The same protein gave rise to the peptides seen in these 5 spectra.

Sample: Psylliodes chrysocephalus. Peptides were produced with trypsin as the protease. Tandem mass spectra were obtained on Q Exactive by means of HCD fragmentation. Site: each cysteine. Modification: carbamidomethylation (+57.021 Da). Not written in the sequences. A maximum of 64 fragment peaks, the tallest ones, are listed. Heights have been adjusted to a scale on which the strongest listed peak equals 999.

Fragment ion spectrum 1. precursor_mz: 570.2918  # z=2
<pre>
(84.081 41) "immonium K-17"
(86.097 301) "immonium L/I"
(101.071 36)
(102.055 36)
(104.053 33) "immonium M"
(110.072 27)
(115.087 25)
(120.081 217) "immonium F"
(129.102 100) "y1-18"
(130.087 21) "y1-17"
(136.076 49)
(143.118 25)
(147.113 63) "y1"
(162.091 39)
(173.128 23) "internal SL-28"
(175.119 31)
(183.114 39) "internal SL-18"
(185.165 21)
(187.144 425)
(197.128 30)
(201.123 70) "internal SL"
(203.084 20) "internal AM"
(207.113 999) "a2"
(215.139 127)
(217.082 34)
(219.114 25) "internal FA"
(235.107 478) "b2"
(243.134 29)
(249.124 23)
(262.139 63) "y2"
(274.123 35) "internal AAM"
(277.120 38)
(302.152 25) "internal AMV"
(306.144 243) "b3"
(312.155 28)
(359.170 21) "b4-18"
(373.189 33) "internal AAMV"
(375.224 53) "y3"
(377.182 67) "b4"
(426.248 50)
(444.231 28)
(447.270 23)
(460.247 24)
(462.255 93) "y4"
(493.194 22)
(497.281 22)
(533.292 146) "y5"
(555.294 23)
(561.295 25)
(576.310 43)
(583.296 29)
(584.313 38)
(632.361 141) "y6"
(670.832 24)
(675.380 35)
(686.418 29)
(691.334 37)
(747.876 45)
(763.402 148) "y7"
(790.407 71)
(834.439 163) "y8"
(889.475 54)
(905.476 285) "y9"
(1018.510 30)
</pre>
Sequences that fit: {"SFAAMVASLDK": "firm"}

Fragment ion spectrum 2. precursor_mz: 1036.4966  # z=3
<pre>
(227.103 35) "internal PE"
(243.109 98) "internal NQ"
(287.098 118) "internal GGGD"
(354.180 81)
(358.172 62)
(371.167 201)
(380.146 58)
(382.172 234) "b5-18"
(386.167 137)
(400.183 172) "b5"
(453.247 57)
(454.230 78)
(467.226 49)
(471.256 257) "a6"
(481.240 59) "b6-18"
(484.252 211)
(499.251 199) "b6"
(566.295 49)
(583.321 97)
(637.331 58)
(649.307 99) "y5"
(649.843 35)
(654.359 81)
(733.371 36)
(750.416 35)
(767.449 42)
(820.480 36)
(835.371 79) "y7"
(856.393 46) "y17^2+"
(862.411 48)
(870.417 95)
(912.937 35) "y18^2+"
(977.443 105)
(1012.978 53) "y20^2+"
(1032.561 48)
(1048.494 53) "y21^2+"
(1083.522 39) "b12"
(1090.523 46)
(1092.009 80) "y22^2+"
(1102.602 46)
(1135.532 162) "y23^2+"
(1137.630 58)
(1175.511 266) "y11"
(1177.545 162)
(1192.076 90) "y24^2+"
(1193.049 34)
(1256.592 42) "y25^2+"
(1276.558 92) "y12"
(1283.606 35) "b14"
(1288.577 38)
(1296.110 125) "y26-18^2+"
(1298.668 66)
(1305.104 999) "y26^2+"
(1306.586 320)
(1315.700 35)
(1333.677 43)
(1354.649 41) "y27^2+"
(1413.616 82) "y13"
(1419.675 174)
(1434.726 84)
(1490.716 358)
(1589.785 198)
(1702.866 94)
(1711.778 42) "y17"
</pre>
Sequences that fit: {"LGGGDVPELSSAAELGGAIHTPAGDADNQTMR": "firm"}

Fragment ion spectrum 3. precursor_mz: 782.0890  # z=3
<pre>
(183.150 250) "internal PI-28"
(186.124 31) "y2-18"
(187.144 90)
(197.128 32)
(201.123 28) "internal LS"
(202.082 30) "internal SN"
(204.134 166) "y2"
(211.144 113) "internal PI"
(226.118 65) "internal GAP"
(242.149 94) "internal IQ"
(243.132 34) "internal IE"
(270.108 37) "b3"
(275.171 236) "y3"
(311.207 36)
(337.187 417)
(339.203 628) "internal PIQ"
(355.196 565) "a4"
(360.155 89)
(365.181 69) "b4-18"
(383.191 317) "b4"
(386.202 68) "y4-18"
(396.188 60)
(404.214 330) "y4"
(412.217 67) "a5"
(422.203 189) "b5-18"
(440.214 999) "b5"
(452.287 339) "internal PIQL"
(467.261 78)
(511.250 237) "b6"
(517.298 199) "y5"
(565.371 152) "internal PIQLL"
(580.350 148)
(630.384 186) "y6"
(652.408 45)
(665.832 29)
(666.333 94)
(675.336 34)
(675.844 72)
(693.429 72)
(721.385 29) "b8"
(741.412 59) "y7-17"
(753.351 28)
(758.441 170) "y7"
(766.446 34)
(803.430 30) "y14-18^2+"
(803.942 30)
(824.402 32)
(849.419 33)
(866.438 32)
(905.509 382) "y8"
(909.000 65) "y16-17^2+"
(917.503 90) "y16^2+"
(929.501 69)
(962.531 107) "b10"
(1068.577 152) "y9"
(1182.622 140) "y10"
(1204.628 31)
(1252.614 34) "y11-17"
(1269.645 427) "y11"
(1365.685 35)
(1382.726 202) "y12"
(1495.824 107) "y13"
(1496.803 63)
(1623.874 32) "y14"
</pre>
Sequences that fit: {"[Gln->pyro-Glu]-QGTIGAPIQLLSNYFQLIEAGK": "firm"}

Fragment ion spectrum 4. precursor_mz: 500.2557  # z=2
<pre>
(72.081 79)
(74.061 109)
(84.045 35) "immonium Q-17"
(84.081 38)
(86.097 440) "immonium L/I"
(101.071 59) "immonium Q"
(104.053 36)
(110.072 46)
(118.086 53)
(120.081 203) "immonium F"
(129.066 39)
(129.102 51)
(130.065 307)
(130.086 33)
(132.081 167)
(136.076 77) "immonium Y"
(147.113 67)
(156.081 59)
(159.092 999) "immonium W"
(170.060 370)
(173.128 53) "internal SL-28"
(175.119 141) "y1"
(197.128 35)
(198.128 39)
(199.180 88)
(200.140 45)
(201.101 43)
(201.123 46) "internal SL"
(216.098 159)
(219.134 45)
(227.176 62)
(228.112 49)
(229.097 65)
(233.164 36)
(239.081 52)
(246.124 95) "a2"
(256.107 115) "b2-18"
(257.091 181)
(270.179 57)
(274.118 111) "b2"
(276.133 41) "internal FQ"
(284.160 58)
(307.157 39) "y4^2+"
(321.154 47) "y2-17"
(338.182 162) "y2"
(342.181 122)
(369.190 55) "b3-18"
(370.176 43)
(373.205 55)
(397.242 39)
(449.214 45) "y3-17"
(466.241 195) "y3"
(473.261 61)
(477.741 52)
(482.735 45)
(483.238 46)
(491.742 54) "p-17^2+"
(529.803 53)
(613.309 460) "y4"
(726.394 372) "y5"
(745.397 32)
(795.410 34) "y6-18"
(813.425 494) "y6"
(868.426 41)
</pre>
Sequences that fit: {"WSLFQYR": "firm"}

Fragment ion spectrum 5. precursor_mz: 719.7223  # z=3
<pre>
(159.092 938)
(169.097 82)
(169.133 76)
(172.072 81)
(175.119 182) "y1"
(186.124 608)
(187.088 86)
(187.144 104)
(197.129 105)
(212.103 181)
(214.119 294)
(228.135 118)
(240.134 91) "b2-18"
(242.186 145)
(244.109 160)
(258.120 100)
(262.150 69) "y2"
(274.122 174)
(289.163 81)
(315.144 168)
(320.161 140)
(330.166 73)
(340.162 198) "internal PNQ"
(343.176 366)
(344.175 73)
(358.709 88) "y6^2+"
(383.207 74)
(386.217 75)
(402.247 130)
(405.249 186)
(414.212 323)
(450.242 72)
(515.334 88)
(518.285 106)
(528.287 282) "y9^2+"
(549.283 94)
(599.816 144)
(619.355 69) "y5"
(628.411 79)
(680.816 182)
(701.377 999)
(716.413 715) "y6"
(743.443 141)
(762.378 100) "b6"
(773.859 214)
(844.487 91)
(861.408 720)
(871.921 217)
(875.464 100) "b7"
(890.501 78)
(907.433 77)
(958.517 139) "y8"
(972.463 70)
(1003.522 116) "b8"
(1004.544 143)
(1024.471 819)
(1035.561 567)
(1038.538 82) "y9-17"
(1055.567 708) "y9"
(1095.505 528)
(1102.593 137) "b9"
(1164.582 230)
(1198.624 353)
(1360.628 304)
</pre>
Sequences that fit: {"EKYNINIQVPNQPMLISR": "firm"}
Probable second peptide in the scan: VGWAYCPANLMR (2+, m/z 719.34): b3 at 343.176 | b4 at 414.212 | y6 at 701.377 | y7 at 861.408 | y8 at 1024.471 | y9 at 1095.505

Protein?
Piwi (PSYICH_LOCUS14431, A0A9P0D8T4).

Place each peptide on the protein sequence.
LGGGDVPELSSAAELGGAIHTPAGDADNQTMR (88-119), QGTIGAPIQLLSNYFQLIEAGK (148-169), WSLFQYR (170-176), EKYNINIQVPNQPMLISR (387-404), SFAAMVASLDK (682-692).

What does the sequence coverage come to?
Coverage = 90/897 residues = 10%.